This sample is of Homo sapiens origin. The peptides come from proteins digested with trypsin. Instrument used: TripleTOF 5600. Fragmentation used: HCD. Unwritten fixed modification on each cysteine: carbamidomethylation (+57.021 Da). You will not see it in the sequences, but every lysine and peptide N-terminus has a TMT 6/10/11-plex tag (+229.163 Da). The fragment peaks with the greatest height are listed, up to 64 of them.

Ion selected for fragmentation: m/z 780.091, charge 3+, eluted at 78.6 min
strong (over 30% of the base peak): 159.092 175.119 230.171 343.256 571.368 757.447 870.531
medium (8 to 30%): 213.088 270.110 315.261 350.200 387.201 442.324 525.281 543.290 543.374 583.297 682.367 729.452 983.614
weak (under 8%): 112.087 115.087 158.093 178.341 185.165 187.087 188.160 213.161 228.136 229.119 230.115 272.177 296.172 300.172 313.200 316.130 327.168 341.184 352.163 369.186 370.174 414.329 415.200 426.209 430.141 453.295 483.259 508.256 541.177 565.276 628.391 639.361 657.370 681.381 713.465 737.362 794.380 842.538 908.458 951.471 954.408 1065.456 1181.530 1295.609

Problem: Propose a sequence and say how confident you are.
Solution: LVEWIIVQCGPDVGRPDR, 0.99

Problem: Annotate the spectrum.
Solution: 571.368 b3, 757.447 b4, 870.531 b5, 230.171 intact tag, 343.256 b1, 175.119 y1, 159.092 imm. W, 442.324 b2, 729.452 a4, 350.200 y6 2+, 525.281 internal-PDVGR, 315.261 a1, 387.201 y3, 682.367 y6-NH3, 583.297 y5-NH3, 983.614 b6, 270.110 internal-GPD, 213.088 internal-PD, 543.374 a3, 842.538 a5, 370.174 y3-NH3, 414.329 a2, 681.381 y6-H2O, 272.177 internal-WI-CO, 316.130 internal-EW, 415.200 internal-VEW, 313.200 internal-VGR, 430.141 internal-CGPD, 229.119 internal-VE, 300.172 internal-WI, 185.165 internal-IV-CO, 369.186 y3-H2O, 112.087 imm. R-NH3, 158.093 y1-NH3, 228.136 internal-VQ, 951.471 y9-NH3, 213.161 internal-IV, 426.209 internal-GRPD

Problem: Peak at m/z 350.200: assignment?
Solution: At m/z 350.200: y6 2+, corresponding to the last 6 residues (VGRPDR), charge 2+.

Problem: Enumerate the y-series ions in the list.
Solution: y1, y3 and y6.